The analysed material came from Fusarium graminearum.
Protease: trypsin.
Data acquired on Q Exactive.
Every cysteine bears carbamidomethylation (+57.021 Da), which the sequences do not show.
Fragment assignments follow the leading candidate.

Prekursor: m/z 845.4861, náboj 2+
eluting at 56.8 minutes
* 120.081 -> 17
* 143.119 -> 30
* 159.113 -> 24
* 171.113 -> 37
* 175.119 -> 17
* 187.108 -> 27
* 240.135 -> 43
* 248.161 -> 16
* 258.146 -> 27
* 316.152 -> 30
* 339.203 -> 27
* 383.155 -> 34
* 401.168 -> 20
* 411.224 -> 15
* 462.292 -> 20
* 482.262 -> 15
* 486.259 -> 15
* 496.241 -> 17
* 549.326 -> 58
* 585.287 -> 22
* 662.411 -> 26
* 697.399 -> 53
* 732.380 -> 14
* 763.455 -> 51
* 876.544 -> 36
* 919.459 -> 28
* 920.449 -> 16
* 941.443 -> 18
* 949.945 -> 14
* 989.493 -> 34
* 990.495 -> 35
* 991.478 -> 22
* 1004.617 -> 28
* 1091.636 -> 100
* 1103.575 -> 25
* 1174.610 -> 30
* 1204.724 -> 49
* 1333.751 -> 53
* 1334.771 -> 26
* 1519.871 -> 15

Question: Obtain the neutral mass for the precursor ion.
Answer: A neutral mass of 1688.958 Da follows from (m/z − 1.00728) × 2.

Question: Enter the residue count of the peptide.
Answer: It contains 16 residues.

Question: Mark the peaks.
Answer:
248.161: y_2
462.292: y_4
549.326: y_5
662.411: y_6
763.455: y_7
876.544: y_8
1091.636: y_10
1204.724: y_11
1333.751: y_12
1519.871: y_14
171.113: b_2
258.146: b_3
486.259: b_5
240.135: b_3-H2O
339.203: b_4-H2O
143.119: a_2
159.113: internal VS-CO
187.108: internal VS
316.152: internal SVE

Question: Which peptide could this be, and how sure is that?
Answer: AVSVELSQLTISTLTK (confidence 99%)